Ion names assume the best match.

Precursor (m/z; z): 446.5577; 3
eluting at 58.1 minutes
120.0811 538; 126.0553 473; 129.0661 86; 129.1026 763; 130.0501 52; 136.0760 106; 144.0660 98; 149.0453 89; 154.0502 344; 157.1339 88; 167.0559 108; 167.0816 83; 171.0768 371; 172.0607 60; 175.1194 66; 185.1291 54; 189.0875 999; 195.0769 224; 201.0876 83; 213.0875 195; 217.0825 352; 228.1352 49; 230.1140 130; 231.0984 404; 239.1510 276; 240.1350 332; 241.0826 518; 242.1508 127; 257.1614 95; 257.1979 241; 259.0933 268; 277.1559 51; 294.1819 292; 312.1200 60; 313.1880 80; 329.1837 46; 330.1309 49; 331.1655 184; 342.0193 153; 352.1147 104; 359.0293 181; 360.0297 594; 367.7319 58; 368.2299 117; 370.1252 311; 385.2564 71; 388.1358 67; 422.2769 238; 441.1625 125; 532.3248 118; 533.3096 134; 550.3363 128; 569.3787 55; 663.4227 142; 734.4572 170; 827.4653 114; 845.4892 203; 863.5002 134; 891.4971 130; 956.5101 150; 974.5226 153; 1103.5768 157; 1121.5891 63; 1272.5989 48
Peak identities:
y2 +KF: 294.18
y3 +K: 422.28
y4 +Q: 550.34
y5 +L: 663.42
y6 +A: 734.46
y6²⁺: 367.73
y7 +E: 863.50
y9 +EE: 1121.59
b2 +SE: 217.08
y2-NH3: 277.16
y4-H2O: 532.32
y4-NH3: 533.31
y7-H2O: 845.49
y9-H2O: 1103.58
a2: 189.09
int. EEA-H2O: 312.12
int. ALQ: 313.19
int. EEA: 330.13
int. EEE-H2O: 370.13
int. QKK: 385.26
int. EEE: 388.14
Imm-F: 120.08
Likeliest peptide: SEEEEALQKKF
Confidence in the match: very strong
Modifications: none
Theoretical neutral mass: 1336.6511 Da
Error: +0.2 ppm
Matched intensity: 36%
Cleavages seen: 7 of 10
Source protein: Negative elongation factor E (NELFE, P18615)
Position in protein: 9-19

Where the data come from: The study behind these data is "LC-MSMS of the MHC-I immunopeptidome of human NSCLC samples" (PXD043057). Sample organism: Homo sapiens. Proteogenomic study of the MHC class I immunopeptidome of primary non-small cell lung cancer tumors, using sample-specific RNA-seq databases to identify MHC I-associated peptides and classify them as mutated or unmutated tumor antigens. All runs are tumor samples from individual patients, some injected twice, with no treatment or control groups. Frozen tumor tissue homogenized in CHAPS lysis buffer; MHC I complexes immunoprecipitated with W6/32 antibody beads, acid-eluted, peptides desalted on C18 stage tips; label-free nanoLC-MS/MS (C18, positive mode) on Q Exactive HF or Orbitrap Exploris 480. Experimental condition: material: lung tumor tissue; clinical group: non-small cell lung carcinoma; extract: MHC class I immunoprecipitation (W6/32), eluted peptides. No protease step here; the peptides were measured undigested.